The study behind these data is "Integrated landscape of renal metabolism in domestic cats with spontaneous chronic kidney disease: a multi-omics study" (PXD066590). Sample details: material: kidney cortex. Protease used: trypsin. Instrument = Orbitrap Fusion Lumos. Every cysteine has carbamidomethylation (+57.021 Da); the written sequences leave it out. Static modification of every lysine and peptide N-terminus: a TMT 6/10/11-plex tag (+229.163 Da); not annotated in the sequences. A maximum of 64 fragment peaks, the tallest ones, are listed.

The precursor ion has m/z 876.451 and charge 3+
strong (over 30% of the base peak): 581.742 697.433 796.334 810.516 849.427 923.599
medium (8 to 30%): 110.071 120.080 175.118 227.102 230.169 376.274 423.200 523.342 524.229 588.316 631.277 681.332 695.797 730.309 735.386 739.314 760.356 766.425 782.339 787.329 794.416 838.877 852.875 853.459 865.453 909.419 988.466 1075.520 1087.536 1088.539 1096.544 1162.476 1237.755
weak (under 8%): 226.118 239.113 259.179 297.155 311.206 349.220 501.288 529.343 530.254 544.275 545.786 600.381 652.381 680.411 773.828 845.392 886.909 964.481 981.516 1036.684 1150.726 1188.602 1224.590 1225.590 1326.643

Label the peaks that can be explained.
y1 (175.118) | y5 (529.343) | y6 (600.381) | y7 (697.433) | y7++ (349.220) | y8 (810.516) | y9 (923.599) | y10 (1036.684) | y11 (1150.726) | y12 (1237.755) | b5 (845.392) | b5++ (423.200) | b7++ (524.229) | b8 (1162.476) | b8++ (581.742) | b9++ (631.277) | b10++ (695.797) | b11++ (739.314) | b12++ (796.334) | b13++ (852.875) | b14++ (909.419) | y7-NH3 (680.411) | b11-H2O++ (730.309) | b12-H2O++ (787.329) | int PAG (226.118) | tag ion (230.169)

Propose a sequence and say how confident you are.
DRDNDSDDVESNLLLPAGIALR (high)